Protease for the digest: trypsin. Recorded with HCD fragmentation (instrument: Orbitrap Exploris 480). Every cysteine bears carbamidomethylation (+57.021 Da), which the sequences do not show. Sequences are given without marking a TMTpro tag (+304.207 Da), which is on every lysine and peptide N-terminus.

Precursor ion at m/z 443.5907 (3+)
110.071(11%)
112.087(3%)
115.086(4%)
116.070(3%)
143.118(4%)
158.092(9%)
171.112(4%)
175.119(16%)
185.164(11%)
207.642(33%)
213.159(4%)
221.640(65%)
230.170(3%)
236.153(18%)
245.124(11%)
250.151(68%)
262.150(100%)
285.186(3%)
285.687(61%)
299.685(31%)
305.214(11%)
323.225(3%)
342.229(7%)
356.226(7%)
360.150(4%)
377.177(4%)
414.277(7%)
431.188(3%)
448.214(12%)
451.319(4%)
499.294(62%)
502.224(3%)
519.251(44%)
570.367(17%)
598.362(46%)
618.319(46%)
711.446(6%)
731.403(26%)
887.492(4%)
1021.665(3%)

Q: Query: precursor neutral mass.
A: The m/z less the proton mass (1.00728), all multiplied by 3, is 1327.750 Da.

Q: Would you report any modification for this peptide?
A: The answer is no.

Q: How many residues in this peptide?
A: 10 residues.

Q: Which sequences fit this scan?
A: HGVIVAADSR, probability 99%

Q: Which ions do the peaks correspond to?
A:
immonium H 110.071
immonium R-NH3 112.087
VA-CO internal 143.118
y1-NH3 158.092
VA internal 171.112
y1 175.119
VI-CO internal 185.164
VI internal 213.159
b1 2+ 221.640
y2-NH3 245.124
b2 2+ 250.151
y2 262.150
b3 2+ 299.685
intact tag 305.214
b4 2+ 356.226
y3-NH3 360.150
y3 377.177
a1 414.277
y4-NH3 431.188
y4 448.214
b2 499.294
y5-NH3 502.224
y5 519.251
a3 570.367
b3 598.362
y6 618.319
b4 711.446
y7 731.403
y9 887.492